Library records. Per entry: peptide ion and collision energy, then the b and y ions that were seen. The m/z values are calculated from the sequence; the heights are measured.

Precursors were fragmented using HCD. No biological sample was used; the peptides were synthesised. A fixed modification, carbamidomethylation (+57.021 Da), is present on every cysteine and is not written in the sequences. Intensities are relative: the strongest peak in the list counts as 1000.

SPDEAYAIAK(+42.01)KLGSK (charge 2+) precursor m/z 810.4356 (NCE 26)
mz: 147.113; height: 150; assignment: y1
mz: 185.092; height: 170; assignment: b2
mz: 234.145; height: 90; assignment: y2
mz: 291.166; height: 300; assignment: y3
mz: 300.119; height: 280; assignment: b3
mz: 404.250; height: 240; assignment: y4
mz: 429.162; height: 420; assignment: b4
mz: 500.199; height: 620; assignment: b5
mz: 532.345; height: 300; assignment: y5
mz: 560.840; height: 40; assignment: y10++
mz: 660.880; height: 280; assignment: y12++
mz: 663.262; height: 330; assignment: b6
mz: 693.867; height: 50; assignment: b13++
mz: 702.451; height: 270; assignment: y6
mz: 718.393; height: 360; assignment: y13++
mz: 734.299; height: 470; assignment: b7
mz: 766.920; height: 270; assignment: y14++
mz: 773.488; height: 950; assignment: y7
mz: 847.383; height: 310; assignment: b8
mz: 886.572; height: 770; assignment: y8
mz: 918.420; height: 120; assignment: b9
mz: 957.609; height: 1000; assignment: y9
mz: 1088.526; height: 190; assignment: b10
mz: 1120.672; height: 970; assignment: y10
mz: 1191.710; height: 450; assignment: y11
mz: 1320.752; height: 120; assignment: y12
mz: 1329.705; height: 200; assignment: b12
mz: 1435.779; height: 160; assignment: y13

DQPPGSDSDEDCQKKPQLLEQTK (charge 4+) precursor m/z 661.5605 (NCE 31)
mz: 147.113; height: 40; assignment: y1
mz: 244.093; height: 440; assignment: b2
mz: 248.160; height: 67; assignment: y2
mz: 341.146; height: 27; assignment: b3
mz: 376.219; height: 27; assignment: y3
mz: 478.774; height: 53; assignment: y8++
mz: 500.945; height: 67; assignment: y12+++
mz: 505.262; height: 67; assignment: y4
mz: 539.287; height: 67; assignment: y13+++
mz: 542.822; height: 53; assignment: y9++
mz: 582.301; height: 80; assignment: y14+++
mz: 606.869; height: 27; assignment: y10++
mz: 618.346; height: 67; assignment: y5
mz: 649.654; height: 27; assignment: y16+++
mz: 670.898; height: 13; assignment: y11++
mz: 687.997; height: 40; assignment: y17+++
mz: 717.007; height: 27; assignment: y18+++
mz: 731.430; height: 53; assignment: y6
mz: 736.015; height: 93; assignment: y19+++
mz: 750.914; height: 80; assignment: y12++
mz: 768.366; height: 667; assignment: y20+++
mz: 800.716; height: 1000; assignment: y21+++
mz: 808.427; height: 40; assignment: y13++
mz: 872.949; height: 53; assignment: y14++
mz: 956.541; height: 253; assignment: y8
mz: 973.978; height: 53; assignment: y16++
mz: 1031.491; height: 27; assignment: y17++
mz: 1075.008; height: 27; assignment: y18++
mz: 1084.636; height: 40; assignment: y9
mz: 1103.518; height: 80; assignment: y19++
mz: 1152.045; height: 40; assignment: y20++

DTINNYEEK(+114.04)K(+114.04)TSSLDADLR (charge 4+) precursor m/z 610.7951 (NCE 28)
mz: 175.119; height: 50; assignment: y1
mz: 217.082; height: 250; assignment: b2
mz: 288.203; height: 340; assignment: y2
mz: 330.166; height: 30; assignment: b3
mz: 403.230; height: 80; assignment: y3
mz: 474.267; height: 180; assignment: y4
mz: 558.252; height: 40; assignment: b5
mz: 589.294; height: 570; assignment: y5
mz: 610.318; height: 1000; assignment: y10++
mz: 628.310; height: 30; assignment: y14+++
mz: 666.324; height: 80; assignment: y15+++
mz: 702.378; height: 130; assignment: y6
mz: 704.338; height: 190; assignment: y16+++
mz: 731.386; height: 140; assignment: y11++
mz: 742.033; height: 170; assignment: y17+++
mz: 789.410; height: 180; assignment: y7
mz: 795.908; height: 90; assignment: y12++
mz: 860.429; height: 150; assignment: y13++
mz: 876.442; height: 170; assignment: y8
mz: 941.961; height: 140; assignment: y14++
mz: 977.490; height: 110; assignment: y9
mz: 998.982; height: 80; assignment: y15++
mz: 1056.004; height: 60; assignment: y16++

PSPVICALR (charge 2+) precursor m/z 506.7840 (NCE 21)
mz: 185.092; height: 260; assignment: b2
mz: 381.213; height: 30; assignment: b4
mz: 414.742; height: 1000; assignment: y7++
mz: 458.258; height: 100; assignment: y8++
mz: 494.297; height: 20; assignment: b5
mz: 519.271; height: 50; assignment: y4
mz: 632.355; height: 80; assignment: y5
mz: 731.423; height: 30; assignment: y6
mz: 828.476; height: 500; assignment: y7
mz: 915.508; height: 70; assignment: y8

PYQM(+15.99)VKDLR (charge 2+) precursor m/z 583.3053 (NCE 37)
mz: 175.119; height: 120; assignment: y1
mz: 261.123; height: 150; assignment: b2
mz: 288.203; height: 1000; assignment: y2
mz: 389.182; height: 110; assignment: b3
mz: 403.230; height: 80; assignment: y3
mz: 531.325; height: 70; assignment: y4
mz: 534.779; height: 70; assignment: y8++
mz: 536.217; height: 70; assignment: b4
mz: 630.393; height: 100; assignment: y5
mz: 777.429; height: 90; assignment: y6
mz: 878.408; height: 60; assignment: b7
mz: 905.487; height: 80; assignment: y7
mz: 1068.551; height: 40; assignment: y8

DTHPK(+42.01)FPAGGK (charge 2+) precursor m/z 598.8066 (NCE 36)
mz: 147.113; height: 160; assignment: y1
mz: 204.134; height: 220; assignment: y2
mz: 261.156; height: 370; assignment: y3
mz: 311.153; height: 10; assignment: b5++
mz: 332.193; height: 130; assignment: y4
mz: 354.141; height: 330; assignment: b3
mz: 384.687; height: 10; assignment: b6++
mz: 422.240; height: 310; assignment: y8++
mz: 429.246; height: 1000; assignment: y5
mz: 433.214; height: 10; assignment: b7++
mz: 490.769; height: 160; assignment: y9++
mz: 541.293; height: 30; assignment: y10++
mz: 576.314; height: 460; assignment: y6
mz: 621.299; height: 200; assignment: b5
mz: 746.420; height: 130; assignment: y7
mz: 768.367; height: 370; assignment: b6
mz: 843.472; height: 980; assignment: y8
mz: 865.420; height: 10; assignment: b7
mz: 936.457; height: 40; assignment: b8
mz: 993.479; height: 30; assignment: b9
mz: 1050.500; height: 10; assignment: b10

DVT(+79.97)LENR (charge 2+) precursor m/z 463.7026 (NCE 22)
mz: 175.119; height: 40; assignment: y1
mz: 215.103; height: 620; assignment: b2
mz: 266.148; height: 20; assignment: y4++
mz: 289.162; height: 210; assignment: y2
mz: 396.117; height: 280; assignment: b3
mz: 418.204; height: 770; assignment: y3
mz: 509.201; height: 40; assignment: b4
mz: 531.289; height: 380; assignment: y4
mz: 638.243; height: 30; assignment: b5
mz: 712.303; height: 1000; assignment: y5

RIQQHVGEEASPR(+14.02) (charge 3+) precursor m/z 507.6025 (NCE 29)
mz: 189.135; height: 20; assignment: y1
mz: 286.187; height: 20; assignment: y2
mz: 332.188; height: 710; assignment: b5++
mz: 373.219; height: 60; assignment: y3
mz: 381.722; height: 290; assignment: b6++
mz: 398.251; height: 30; assignment: b3
mz: 410.233; height: 120; assignment: b7++
mz: 429.719; height: 40; assignment: y8++
mz: 444.257; height: 130; assignment: y4
mz: 474.754; height: 140; assignment: b8++
mz: 498.249; height: 50; assignment: y9++
mz: 526.310; height: 260; assignment: b4
mz: 539.275; height: 140; assignment: b9++
mz: 573.299; height: 150; assignment: y5
mz: 574.794; height: 40; assignment: b10++
mz: 618.310; height: 30; assignment: b11++
mz: 663.369; height: 470; assignment: b5
mz: 702.342; height: 120; assignment: y6
mz: 759.363; height: 1000; assignment: y7
mz: 762.437; height: 20; assignment: b6
mz: 858.432; height: 180; assignment: y8

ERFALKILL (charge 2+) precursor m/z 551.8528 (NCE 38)
mz: 132.102; height: 40; assignment: y1
mz: 245.186; height: 220; assignment: y2
mz: 286.151; height: 50; assignment: b2
mz: 373.221; height: 30; assignment: b6++
mz: 429.763; height: 390; assignment: b7++
mz: 433.219; height: 20; assignment: b3
mz: 486.305; height: 100; assignment: b8++
mz: 504.257; height: 130; assignment: b4
mz: 617.341; height: 580; assignment: b5
mz: 745.436; height: 1000; assignment: b6
mz: 858.520; height: 210; assignment: b7
mz: 971.604; height: 10; assignment: b8

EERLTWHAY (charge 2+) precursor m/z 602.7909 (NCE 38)
mz: 182.081; height: 350; assignment: y1
mz: 253.118; height: 170; assignment: y2
mz: 259.092; height: 30; assignment: b2
mz: 390.177; height: 190; assignment: y3
mz: 415.194; height: 200; assignment: b3
mz: 476.735; height: 280; assignment: b7++
mz: 512.254; height: 80; assignment: b8++
mz: 528.278; height: 70; assignment: b4
mz: 538.270; height: 30; assignment: y8++
mz: 576.257; height: 30; assignment: y4
mz: 629.325; height: 490; assignment: b5
mz: 677.304; height: 20; assignment: y5
mz: 790.388; height: 20; assignment: y6
mz: 815.405; height: 1000; assignment: b6
mz: 946.489; height: 10; assignment: y7
mz: 952.464; height: 120; assignment: b7
mz: 1023.501; height: 10; assignment: b8

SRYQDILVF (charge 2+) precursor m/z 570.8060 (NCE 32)
mz: 166.086; height: 300; assignment: y1
mz: 244.140; height: 20; assignment: b2
mz: 265.155; height: 150; assignment: y2
mz: 325.648; height: 40; assignment: b5++
mz: 382.190; height: 40; assignment: b6++
mz: 438.732; height: 20; assignment: b7++
mz: 535.262; height: 20; assignment: b4
mz: 650.289; height: 440; assignment: b5
mz: 763.373; height: 640; assignment: b6
mz: 876.457; height: 1000; assignment: b7
mz: 975.526; height: 200; assignment: b8

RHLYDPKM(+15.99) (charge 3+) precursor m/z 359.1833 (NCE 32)
mz: 147.587; height: 220; assignment: b2++
mz: 166.053; height: 250; assignment: y1
mz: 196.104; height: 20; assignment: y3++
mz: 204.129; height: 60; assignment: b3++
mz: 285.661; height: 20; assignment: b4++
mz: 294.167; height: 1000; assignment: b2
mz: 343.174; height: 210; assignment: b5++
mz: 391.201; height: 590; assignment: y3
mz: 407.251; height: 600; assignment: b3
mz: 506.228; height: 30; assignment: y4
mz: 570.315; height: 80; assignment: b4
mz: 669.291; height: 20; assignment: y5
mz: 685.342; height: 280; assignment: b5
mz: 782.394; height: 10; assignment: b6

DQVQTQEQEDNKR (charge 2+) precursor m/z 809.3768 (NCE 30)
mz: 175.119; height: 120; assignment: y1
mz: 244.093; height: 1000; assignment: b2
mz: 343.161; height: 300; assignment: b3
mz: 417.257; height: 130; assignment: y3
mz: 471.220; height: 70; assignment: b4
mz: 532.284; height: 70; assignment: y4
mz: 572.267; height: 130; assignment: b5
mz: 638.300; height: 160; assignment: y10++
mz: 661.326; height: 150; assignment: y5
mz: 687.834; height: 370; assignment: y11++
mz: 751.863; height: 170; assignment: y12++
mz: 789.385; height: 240; assignment: y6
mz: 918.428; height: 310; assignment: y7
mz: 1046.486; height: 300; assignment: y8
mz: 1086.470; height: 60; assignment: b9
mz: 1147.534; height: 720; assignment: y9
mz: 1275.592; height: 440; assignment: y10
mz: 1374.661; height: 130; assignment: y11

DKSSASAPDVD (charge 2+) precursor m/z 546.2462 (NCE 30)
mz: 134.045; height: 190; assignment: y1
mz: 233.113; height: 210; assignment: y2
mz: 244.129; height: 110; assignment: b2
mz: 324.153; height: 40; assignment: b7++
mz: 331.161; height: 30; assignment: b3
mz: 372.680; height: 20; assignment: b8++
mz: 418.193; height: 40; assignment: b4
mz: 430.193; height: 40; assignment: b9++
mz: 445.193; height: 450; assignment: y4
mz: 479.727; height: 30; assignment: b10++
mz: 489.230; height: 130; assignment: b5
mz: 516.230; height: 70; assignment: y5
mz: 576.262; height: 100; assignment: b6
mz: 647.299; height: 610; assignment: b7
mz: 744.352; height: 40; assignment: b8
mz: 859.379; height: 1000; assignment: b9
mz: 958.448; height: 50; assignment: b10